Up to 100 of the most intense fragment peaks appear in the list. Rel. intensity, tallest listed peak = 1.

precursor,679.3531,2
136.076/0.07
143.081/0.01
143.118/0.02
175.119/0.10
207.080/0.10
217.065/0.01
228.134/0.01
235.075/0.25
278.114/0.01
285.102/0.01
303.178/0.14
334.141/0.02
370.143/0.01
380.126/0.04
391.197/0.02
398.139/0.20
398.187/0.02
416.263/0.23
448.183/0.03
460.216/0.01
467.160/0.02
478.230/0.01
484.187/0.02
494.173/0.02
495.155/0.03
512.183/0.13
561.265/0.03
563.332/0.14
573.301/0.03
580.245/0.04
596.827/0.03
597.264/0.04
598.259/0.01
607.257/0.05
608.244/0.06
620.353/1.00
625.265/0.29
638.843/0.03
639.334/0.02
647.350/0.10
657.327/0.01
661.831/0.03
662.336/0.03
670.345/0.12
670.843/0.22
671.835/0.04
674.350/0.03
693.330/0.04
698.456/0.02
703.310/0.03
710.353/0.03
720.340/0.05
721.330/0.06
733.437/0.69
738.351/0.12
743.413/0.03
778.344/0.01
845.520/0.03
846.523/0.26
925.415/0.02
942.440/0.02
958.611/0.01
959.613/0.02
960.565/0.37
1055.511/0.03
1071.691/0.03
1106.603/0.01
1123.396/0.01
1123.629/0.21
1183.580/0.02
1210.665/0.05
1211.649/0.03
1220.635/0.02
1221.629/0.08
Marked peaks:
620.353: y5
733.437: y6
960.565: y8
625.265: b5
846.523: y7
235.075: b2
416.263: y3
670.843: precursor-NH3++
1123.629: y9
398.139: b3
563.332: y4
303.178: y2
512.183: b4
670.345: precursor-H2O++
738.351: b6
175.119: y1
647.350: precursor-CH4SO++
207.080: a2
136.076: imm. Y
721.330: b6-NH3
608.244: b5-NH3
720.340: b6-H2O
1210.665: y10
607.257: b5-H2O
380.126: b3-H2O
561.265: b5-CH4SO
710.353: a6
674.350: b6-CH4SO
596.827: y10-H2O++
495.155: b4-NH3
448.183: b4-CH4SO
925.415: b8-NH3
391.197: int. YNL
942.440: b8
1183.580: b10
484.187: a4
494.173: b4-H2O
334.141: b3-CH4SO
278.114: int. YN
1106.603: y9-NH3
478.230: int. SYNL
370.143: a3
228.134: int. NL
217.065: b2-H2O
778.344: b7-NH3
Hits: {"M(ox)SYNLLGFLQR": "very strong"}
Mods: oxidation on M1
Error: +4.2 ppm
Precursor neutral mass: 1356.692 Da

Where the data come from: This one is from Homo sapiens. The technique used to fragment the peptides was HCD.